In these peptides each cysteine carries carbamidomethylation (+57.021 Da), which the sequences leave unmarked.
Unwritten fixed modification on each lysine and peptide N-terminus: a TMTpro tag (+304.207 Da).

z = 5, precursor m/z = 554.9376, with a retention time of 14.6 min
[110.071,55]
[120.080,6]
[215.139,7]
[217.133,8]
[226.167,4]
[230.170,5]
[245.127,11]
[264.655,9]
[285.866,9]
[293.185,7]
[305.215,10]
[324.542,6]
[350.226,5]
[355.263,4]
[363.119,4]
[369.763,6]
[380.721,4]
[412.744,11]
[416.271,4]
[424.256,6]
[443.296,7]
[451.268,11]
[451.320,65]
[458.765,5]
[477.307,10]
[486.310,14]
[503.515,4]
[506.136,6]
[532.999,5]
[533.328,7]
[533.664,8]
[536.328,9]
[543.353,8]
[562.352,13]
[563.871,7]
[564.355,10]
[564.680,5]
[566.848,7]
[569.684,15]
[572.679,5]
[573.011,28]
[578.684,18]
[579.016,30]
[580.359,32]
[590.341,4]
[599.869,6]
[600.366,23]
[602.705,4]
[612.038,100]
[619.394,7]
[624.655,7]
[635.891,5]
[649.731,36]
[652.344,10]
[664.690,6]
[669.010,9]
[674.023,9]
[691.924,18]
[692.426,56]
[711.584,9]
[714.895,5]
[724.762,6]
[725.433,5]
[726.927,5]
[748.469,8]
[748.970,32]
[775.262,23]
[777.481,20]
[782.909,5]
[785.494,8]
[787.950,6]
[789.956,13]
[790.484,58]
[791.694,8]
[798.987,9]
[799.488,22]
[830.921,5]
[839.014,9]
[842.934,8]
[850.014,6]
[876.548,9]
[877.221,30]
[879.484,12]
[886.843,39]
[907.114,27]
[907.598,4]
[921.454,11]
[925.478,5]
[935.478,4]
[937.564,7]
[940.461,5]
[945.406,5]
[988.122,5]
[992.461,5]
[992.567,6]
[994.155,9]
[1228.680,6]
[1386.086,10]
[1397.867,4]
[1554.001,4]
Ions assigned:
110.071 Imm-H
120.080 Imm-F
215.139 int IT
217.133 int PF-CO
226.167 y1^2
245.127 int PF
305.215 cleaved tag
412.744 y4^2
451.268 int ITHV
451.320 y1
477.307 b3-H2O^2
486.310 b3^2
562.352 y2-H2O
579.016 b10^3
580.359 y2
600.366 b5^2
612.038 b11^3
635.891 b6^2
649.731 b12^3
692.426 b7^2
748.970 b8^2
777.481 y11-H2O^2
790.484 b9-H2O^2
799.488 b9^2
937.564 y5
Suggested sequence: KFSLDALITHVLPFEK
P(correct): 0.99
Modifications: only the fixed ones
Calculated mass: 2769.6615 Da
Bonds covered: 11 of 15
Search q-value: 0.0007
Neutral mass: 2769.652 Da

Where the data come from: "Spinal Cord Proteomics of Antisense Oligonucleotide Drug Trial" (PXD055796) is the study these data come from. The biological source of the sample is Homo sapiens. The proteins underwent trypsin digestion. The peptide ions were fragmented by HCD; the mass spectrometer was Orbitrap Astral.